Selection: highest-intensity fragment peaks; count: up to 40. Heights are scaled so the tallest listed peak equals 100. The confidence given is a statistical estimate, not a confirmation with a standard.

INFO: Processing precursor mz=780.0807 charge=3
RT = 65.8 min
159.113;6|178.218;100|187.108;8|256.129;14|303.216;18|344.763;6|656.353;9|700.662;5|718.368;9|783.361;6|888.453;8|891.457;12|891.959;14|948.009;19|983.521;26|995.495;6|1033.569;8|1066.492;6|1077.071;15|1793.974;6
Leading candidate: VSSVALC[Carbamidomethyl]K[GG]LLQHGINADDKR
Conf.: 90%
Mods: carbamidomethylation on C7 and a diglycine remnant of ubiquitin on K8 | Elemental formula: C98H168N32O32S | Calculated mass: 2337.2223 Da | Intensity explained: 41% | Backbone bonds with an ion: 6 of 19 | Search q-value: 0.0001 | Protein: Importin-9 (IPO9, Q96P70) | Protein positions: 858-877 | Order not fixed by the main ion series: V1-S2, S3-V4, C7-H12, G13-D18, K19-R20
Peak annotations: 303.216 y2 | 888.453 y8 | 891.457 y14++ | 948.009 y15++ | 983.521 y16++ | 187.108 b2 | 256.129 b3-H2O | 159.113 a2 | 891.959 y14++ M+1

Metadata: Species: Homo sapiens. Recorded for this sample: strain: HEK293T; material: cells; genotype: mysterin RING finger and ATPase mutant (H4014N/K2426A/K2775A) overexpression; extract: K-ε-GG ubiquitin remnant peptide enrichment. The digestion used trypsin. Which instrument and fragmentation? Orbitrap Fusion Lumos and HCD.